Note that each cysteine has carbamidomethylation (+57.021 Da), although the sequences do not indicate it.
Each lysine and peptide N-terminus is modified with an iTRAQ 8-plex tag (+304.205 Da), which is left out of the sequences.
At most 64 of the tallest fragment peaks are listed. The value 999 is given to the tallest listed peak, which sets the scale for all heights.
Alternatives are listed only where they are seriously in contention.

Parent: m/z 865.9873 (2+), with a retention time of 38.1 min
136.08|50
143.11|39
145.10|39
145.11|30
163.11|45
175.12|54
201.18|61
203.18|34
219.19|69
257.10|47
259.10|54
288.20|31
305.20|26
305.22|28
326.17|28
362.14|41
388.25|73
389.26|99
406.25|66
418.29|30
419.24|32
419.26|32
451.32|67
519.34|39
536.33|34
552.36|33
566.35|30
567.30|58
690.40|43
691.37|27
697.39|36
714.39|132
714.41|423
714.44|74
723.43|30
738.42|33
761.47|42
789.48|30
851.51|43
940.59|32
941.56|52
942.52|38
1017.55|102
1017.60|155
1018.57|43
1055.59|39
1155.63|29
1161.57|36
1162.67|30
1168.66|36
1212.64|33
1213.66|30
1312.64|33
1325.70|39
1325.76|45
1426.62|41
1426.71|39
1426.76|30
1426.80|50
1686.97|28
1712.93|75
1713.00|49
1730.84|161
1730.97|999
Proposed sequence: TLGNVIDPLDTIR, 99%
Molecular formula: C69[13C]7H131N20[15N]O24
Calculated monoisotopic mass: 1729.9881 Da
Mass error: -16.2 ppm
Bonds covered: 9 of 12
Precursor neutral mass: 1729.960 Da
Residues the ladder does not order: I6-D7, P8-D10
Fragment ions: 714.41 y6, 1017.60 b7, 389.26 y3, 406.25 b1, 175.12 y1, 1325.76 y12, 690.40 b4, 519.34 b2, 942.52 y8, 697.39 y6-NH3, 1212.64 y11, 288.20 y2, 789.48 b5, 1426.76 b11-NH3, 1155.63 y10, 326.17 internal IDP

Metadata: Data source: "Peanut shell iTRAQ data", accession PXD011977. The sample was sourced from Arachis hypogaea. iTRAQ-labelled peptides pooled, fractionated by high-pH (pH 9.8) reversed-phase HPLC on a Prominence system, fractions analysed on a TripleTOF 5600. The digesting enzyme was trypsin. The experiment used TripleTOF 5600 as its mass spectrometer.